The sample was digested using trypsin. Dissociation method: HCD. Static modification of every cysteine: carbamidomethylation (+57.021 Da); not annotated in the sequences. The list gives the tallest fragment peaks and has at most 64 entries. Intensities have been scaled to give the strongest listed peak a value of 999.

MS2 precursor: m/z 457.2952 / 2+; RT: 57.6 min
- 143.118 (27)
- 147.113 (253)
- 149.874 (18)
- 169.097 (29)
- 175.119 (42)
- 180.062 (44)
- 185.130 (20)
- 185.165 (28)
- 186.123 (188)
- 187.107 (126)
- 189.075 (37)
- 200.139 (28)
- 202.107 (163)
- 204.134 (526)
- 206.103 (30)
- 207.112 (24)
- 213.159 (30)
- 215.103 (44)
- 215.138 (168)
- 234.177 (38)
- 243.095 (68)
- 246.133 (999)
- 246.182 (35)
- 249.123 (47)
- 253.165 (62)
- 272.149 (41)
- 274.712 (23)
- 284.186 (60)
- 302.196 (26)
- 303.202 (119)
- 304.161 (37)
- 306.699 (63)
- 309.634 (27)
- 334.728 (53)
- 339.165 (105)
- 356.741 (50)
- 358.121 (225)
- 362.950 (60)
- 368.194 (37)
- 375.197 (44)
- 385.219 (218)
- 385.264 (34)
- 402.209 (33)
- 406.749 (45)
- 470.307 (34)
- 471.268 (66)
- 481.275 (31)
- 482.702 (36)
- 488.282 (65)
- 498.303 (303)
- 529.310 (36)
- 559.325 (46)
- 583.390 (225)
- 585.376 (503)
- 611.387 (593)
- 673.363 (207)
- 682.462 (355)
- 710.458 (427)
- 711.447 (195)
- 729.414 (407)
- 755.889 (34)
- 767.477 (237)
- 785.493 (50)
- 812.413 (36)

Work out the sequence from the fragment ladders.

For the precursor at m/z 457.2952 in charge state 2+, the neutral mass is 912.576 Da.

y ions, from the C-terminus, starting at water plus a proton (19.018):
y1 147.113: +128.095 = K
y2 204.134: +57.021 = G
y3 303.202: +99.068 = V
The last y ion falls 610.38 short of MH+, which corresponds to a gap that this step does not resolve

The b ions, taken from the N-terminus, build up from a proton (1.007):
b(n) 385.219: +384.212 = a gap that this step does not resolve
b(n) 498.303: +113.084 = L/I
b(n) 611.387: +113.084 = L/I
b(n) 710.458: +99.071 = V
b(n) 767.477: +57.019 = G
Last b -> MH+ - H2O (whole peptide): 128.10 = K

Together the steps give (384.212 Da)LLVGK, with each open stretch written as its mass. I and L are not distinguished.

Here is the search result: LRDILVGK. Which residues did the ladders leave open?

- LRD: calculated 384.212, observed 384.212
Whole peptide: calculated 912.576 Da, measured 912.576.

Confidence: high
Fragment assignments: 611.387 (b5), 204.134 (y2), 710.458 (b6), 682.462 (a6), 498.303 (b4), 147.113 (y1), 767.477 (b7), 583.390 (a5), 385.219 (b3), 186.123 (y2-H2O), 187.107 (y2-NH3), 303.202 (y3), 253.165 (b2-NH3), 368.194 (b3-NH3), 470.307 (a4), 481.275 (b4-NH3)